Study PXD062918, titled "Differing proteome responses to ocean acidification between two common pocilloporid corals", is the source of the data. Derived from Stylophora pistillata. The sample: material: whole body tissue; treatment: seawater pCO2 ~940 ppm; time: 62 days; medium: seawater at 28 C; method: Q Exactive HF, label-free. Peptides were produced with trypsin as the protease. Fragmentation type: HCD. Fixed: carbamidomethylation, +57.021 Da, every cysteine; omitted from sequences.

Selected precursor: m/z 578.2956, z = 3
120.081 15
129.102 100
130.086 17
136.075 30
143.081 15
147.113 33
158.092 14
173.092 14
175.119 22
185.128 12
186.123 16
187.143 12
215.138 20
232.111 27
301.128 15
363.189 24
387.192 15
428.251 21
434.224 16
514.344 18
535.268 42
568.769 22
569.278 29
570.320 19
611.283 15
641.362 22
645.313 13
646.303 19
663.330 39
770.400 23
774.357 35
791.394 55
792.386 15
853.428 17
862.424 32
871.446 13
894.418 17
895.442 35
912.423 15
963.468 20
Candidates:
- GKEIAAAETAQQTASEK, 0.99
Calculated monoisotopic mass: 1731.8639 Da
Share of listed intensity explained: 66%
From protein: Sorting nexin (Snx6, A0A2B4RPA5)
Protein positions: 331-347
Organism: Stylophora pistillata
Stretches of unproven order: G1-K2, E3-I4, S15-E16
Peak labels:
  147.113 y1
  363.189 y3
  434.224 y4
  535.268 y5
  663.330 y6
  791.394 y7
  862.424 y8
  963.468 y9
  186.123 b2
  428.251 b4
  570.320 b6
  641.362 b7
  770.400 b8
  871.446 b9
  129.102 y1-H2O
  130.086 y1-NH3
  173.092 y3-H2O++
  645.313 y6-H2O
  646.303 y6-NH3
  774.357 y7-NH3
  387.192 y7-H2O++
  853.428 b9-H2O
  143.081 int AA
  185.128 int IA